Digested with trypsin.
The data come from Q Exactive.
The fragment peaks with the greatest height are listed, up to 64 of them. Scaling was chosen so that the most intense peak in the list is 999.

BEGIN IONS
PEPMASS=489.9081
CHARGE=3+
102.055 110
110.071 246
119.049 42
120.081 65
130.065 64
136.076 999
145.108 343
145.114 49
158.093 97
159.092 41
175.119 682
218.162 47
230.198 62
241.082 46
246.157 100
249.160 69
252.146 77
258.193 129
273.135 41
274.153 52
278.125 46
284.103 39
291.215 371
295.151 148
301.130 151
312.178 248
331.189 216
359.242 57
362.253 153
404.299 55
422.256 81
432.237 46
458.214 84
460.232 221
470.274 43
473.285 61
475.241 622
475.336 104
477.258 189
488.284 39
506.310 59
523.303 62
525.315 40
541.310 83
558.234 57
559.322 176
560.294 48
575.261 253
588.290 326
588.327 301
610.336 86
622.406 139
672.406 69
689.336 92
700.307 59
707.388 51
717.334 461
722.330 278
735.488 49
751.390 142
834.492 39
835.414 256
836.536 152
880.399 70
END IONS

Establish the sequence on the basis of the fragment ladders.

Since the precursor at m/z 489.9081 has charge 3+, its neutral mass is 1466.702 Da.

y series, read from the C-terminus, starting from water plus a proton (19.018):
y1 175.119: +156.101 = R
y2 312.178: +137.059 = H
y3 475.241: +163.063 = Y
y4 588.327: +113.086 = L/I
y5 751.390: +163.063 = Y
The last y ion falls 716.32 short of MH+, which corresponds to unidentified residues

Start at 1.007 (a proton) and follow the b series from the N-terminus:
b1 331.189: +330.182 = W with the terminal +144.10
b2 460.232: +129.043 = E
b3 588.290: +128.058 = Q
b4 717.334: +129.044 = E
b5 880.399: +163.065 = Y

The peptide that matches is (itraq4)-WEQEYLYHR, with a calculated mass of 1466.706 Da. Telling L from I takes more than these masses.

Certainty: almost certain, 99%
Peak assignments: y1 175.12, y2 312.18, y3 475.24, y4 588.33, y5 751.39, b1 331.19, b2 460.23, b3 588.29, b4 717.33, b5 880.40, y1-17 158.09, y2-17 295.15, y3-17 458.21, b4-17 700.31, a2 432.24, a3 560.29, a4 689.34, int(YH-28) 273.14, int(YH) 301.13, imm. E 102.06, imm. H 110.07, imm. Y 136.08, imm. W 159.09, whole tag 145.11